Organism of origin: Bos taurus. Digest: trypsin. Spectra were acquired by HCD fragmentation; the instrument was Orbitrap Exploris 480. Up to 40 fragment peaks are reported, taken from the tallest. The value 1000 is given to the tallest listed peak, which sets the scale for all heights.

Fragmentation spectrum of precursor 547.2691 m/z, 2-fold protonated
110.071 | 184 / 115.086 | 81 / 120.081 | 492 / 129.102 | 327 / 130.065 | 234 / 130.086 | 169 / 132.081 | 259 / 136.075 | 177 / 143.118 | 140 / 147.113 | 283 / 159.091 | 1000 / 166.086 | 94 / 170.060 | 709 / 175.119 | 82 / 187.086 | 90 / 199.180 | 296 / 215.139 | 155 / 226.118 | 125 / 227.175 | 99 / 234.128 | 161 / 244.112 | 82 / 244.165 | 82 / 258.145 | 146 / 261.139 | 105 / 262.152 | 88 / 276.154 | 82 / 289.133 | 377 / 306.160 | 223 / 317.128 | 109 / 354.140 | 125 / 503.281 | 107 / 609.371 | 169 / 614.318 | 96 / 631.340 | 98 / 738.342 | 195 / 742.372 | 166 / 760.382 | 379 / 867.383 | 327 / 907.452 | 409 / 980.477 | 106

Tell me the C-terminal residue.
Lysine, written K.

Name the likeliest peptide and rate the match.
WFEQNLEK 99%

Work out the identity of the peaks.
[(120.08, "imm(F)"), (129.10, "y1-H2O"), (130.09, "y1-NH3"), (147.11, "y1"), (159.09, "imm(W)"), (258.15, "y2-H2O"), (276.15, "y2"), (306.16, "a2"), (503.28, "y4"), (614.32, "y5-NH3"), (631.34, "y5"), (742.37, "y6-H2O"), (760.38, "y6"), (907.45, "y7")]

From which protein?
Cyclic nucleotide-gated channel beta-1 (CNGB1, Q28181), residues 170 to 177; number of other genes with the same peptide: 1.

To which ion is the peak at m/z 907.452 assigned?
The ion observed at m/z 907.452 is y7. It represents the last 7 residues (FEQNLEK), charge 1+.